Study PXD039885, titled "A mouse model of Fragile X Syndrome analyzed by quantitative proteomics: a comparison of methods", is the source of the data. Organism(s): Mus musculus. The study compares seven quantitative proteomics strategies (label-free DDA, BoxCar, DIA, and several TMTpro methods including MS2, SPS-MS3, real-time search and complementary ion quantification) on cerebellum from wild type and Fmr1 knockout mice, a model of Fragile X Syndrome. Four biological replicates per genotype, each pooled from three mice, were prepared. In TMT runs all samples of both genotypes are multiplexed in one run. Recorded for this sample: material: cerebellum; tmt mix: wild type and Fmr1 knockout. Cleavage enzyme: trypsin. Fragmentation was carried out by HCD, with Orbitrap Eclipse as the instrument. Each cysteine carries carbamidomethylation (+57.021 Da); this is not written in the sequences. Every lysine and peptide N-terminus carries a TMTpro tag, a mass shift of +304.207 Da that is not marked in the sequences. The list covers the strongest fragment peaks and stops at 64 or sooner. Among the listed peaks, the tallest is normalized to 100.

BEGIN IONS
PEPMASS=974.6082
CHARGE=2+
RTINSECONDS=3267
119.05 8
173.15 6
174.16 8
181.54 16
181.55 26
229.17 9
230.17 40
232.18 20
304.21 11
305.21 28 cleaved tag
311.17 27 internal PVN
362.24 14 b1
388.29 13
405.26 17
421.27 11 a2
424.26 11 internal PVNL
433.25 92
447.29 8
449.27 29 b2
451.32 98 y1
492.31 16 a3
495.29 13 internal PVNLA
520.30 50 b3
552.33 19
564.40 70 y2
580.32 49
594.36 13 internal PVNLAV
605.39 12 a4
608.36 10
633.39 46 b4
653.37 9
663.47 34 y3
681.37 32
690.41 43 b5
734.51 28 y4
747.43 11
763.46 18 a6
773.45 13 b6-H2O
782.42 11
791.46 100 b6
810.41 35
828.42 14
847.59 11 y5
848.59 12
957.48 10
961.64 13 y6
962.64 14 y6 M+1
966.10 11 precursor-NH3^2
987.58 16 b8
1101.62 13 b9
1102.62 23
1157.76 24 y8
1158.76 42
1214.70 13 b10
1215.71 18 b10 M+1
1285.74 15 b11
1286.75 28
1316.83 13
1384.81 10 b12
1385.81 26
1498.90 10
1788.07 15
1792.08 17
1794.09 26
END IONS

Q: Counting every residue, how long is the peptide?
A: A total of 14 residues.

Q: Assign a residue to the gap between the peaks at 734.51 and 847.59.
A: A difference of 113.08 is observed; it matches leucine or isoleucine (L/I), residue mass 113.08.

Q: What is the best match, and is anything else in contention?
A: GSALGTPVNLAVLK
ID confidence: confident

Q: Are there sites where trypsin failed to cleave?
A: Missed cleavages: none.